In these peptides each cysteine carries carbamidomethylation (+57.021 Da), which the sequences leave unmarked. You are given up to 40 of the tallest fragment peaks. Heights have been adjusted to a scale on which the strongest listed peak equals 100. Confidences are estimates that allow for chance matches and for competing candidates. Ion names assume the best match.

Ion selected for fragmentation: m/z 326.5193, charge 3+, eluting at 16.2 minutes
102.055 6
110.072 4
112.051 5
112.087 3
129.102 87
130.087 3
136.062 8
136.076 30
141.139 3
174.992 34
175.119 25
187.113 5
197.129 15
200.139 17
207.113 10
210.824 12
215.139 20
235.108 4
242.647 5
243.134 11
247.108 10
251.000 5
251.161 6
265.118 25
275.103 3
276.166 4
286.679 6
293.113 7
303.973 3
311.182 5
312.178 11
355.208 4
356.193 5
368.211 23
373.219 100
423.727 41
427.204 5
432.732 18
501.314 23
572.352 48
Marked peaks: y1+ +R at 175.12, y2+ +T at 276.17, y3+ +P at 373.22, y3++ at 187.11, y4+ +K at 501.31, y4++ at 251.16, y5+ +A at 572.35, y5++ at 286.68, y6++ +Y at 368.21, y7++ +E at 432.73, b2+ +IE at 243.13, y3-H2O+ at 355.21, y3-NH3+ at 356.19, y4-NH3++ at 242.65, y7-H2O++ at 423.73, a2+ at 215.14, int(AK) at 200.14, int(YA-CO) at 207.11, int(YA) at 235.11, int(EY-CO) at 265.12, int(EY-H2O) at 275.10, int(EY) at 293.11, Imm-E at 102.06, Imm-R-NH3 at 112.09, Imm-Y at 136.08
Ranked matches:
- IEYAKPTR | very strong
Modified residues: none
Elemental formula: C44H72N12O13
Error: +1.9 ppm
Share of listed intensity explained: 68%
Backbone bonds with an ion: 7 of 7
From protein: Heterogeneous nuclear ribonucleoprotein L (Hnrnpl, Q8R081)
Location: 262-269
Taxon: Mus musculus
Neutral mass: 976.536 Da
Residues the ladder does not order: none

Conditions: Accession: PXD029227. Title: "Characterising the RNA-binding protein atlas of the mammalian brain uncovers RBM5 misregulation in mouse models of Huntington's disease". Sample source (organism): Mus musculus. Experimental condition: material: brain hemisphere dissociated cells; genotype: wild type (R6/2 littermate); treatment: not cross-linked; extract: oligo(dT) pull-down of RNA-bound peptides; method: Q Exactive HF, C18 nanoLC, DDA. Digestion: trypsin. Fragmentation was carried out by HCD.